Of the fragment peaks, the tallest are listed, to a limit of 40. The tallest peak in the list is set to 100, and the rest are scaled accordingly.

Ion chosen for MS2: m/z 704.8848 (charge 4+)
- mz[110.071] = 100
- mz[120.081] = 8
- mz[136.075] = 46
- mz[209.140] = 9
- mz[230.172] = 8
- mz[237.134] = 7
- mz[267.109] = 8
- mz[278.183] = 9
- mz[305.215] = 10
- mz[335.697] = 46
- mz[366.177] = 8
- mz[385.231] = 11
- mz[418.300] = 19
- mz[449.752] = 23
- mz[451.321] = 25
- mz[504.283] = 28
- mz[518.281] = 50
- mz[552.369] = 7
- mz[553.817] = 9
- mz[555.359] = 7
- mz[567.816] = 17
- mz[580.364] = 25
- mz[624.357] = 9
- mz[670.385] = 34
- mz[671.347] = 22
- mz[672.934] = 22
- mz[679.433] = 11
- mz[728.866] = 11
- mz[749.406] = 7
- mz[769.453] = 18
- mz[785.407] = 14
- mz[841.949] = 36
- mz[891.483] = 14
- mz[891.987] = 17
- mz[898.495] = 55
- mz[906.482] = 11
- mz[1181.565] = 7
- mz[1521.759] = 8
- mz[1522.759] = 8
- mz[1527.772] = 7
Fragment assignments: y1 451.321 | y2 580.364 | y3 679.433 | y10^2 728.866 | y11^2 785.407 | y12^2 841.949 | y13^2 891.483 | b1 418.300 | b2 555.359 | b2^2 278.183 | b3 670.385 | b3^2 335.697 | b4 769.453 | b4^2 385.231 | b5 898.495 | b5^2 449.752 | b6^2 518.281 | b7^2 567.816 | b8^2 624.357 | b10^2 749.406 | b14^2 906.482 | HV-CO internal 209.140 | HV internal 237.134 | EH internal 267.109 | VEH internal 366.177 | Imm-H 110.071 | Imm-Y 136.075 | intact tag 305.215 | y13^2 isotope 891.987
Hits:
* [TMTpro]-LHDVEHVLIDVGTGYYVEK[TMTpro] plus a sodium ion in place of a proton (+21.982 Da), site not determined [highly likely, 90%]
From protein: Prefoldin subunit 5 (PFDN5, Q99471)
Protein's organism: Homo sapiens

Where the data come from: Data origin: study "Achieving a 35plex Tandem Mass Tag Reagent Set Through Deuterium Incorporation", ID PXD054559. This one is from Homo sapiens. Recorded for this sample: material: cells. Protein digestion was performed with trypsin. Fragmentation mode: HCD.